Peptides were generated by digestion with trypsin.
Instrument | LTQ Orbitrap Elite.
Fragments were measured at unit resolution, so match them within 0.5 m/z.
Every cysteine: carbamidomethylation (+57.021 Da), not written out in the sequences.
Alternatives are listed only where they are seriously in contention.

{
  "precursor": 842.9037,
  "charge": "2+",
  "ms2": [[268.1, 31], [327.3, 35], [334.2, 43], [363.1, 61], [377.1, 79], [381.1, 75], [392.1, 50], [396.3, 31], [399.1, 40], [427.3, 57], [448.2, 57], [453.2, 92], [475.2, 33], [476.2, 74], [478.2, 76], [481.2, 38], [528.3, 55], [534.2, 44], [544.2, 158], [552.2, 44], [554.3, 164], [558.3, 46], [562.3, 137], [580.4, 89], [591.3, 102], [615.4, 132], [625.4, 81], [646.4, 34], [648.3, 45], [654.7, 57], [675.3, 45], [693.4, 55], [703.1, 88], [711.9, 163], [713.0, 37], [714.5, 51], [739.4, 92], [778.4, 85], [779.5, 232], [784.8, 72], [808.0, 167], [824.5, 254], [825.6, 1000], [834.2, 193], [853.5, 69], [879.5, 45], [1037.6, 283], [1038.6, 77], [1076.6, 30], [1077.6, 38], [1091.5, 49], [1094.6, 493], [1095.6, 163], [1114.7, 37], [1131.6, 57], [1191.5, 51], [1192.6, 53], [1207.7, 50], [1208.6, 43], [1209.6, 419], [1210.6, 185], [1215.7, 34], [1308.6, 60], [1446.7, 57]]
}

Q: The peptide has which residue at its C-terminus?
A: R, arginine.

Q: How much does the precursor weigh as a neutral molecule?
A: The neutral mass is 1683.793 Da, from (m/z − 1.00728) × 2.

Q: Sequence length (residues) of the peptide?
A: 16 amino acid residues.

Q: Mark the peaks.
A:
m/z 1094.6: y11
m/z 1209.6: y12
m/z 1037.6: y10
m/z 834.2: prec-H2O++
m/z 1210.6: y12 M+1
m/z 554.3: y5
m/z 711.9: y14++
m/z 1095.6: y11 M+1
m/z 591.3: b5
m/z 453.2: y4
m/z 739.4: y7
m/z 703.1: y14-H2O++
m/z 625.4: y6
m/z 1038.6: y10 M+1
m/z 476.2: b4
m/z 853.5: y8
m/z 1308.6: y13
m/z 1131.6: b11
m/z 427.3: y8++
m/z 1192.6: y12-NH3
m/z 1191.5: y12-H2O
m/z 648.3: b6
m/z 1077.6: y11-NH3
m/z 1114.7: b11-NH3
m/z 1215.7: b12-NH3
m/z 396.3: y3
m/z 268.1: y2
m/z 1076.6: y11-H2O

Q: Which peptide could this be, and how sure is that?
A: VYNVDGPSNNATGQSR(+6) [confident]

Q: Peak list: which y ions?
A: y2, y3, y4, y5, y6, y7, y8, y10, y11, y12, y13 and y14.

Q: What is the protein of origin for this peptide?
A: Vang-like protein 1 (VANGL1, Q8TAA9), residues 311 to 326.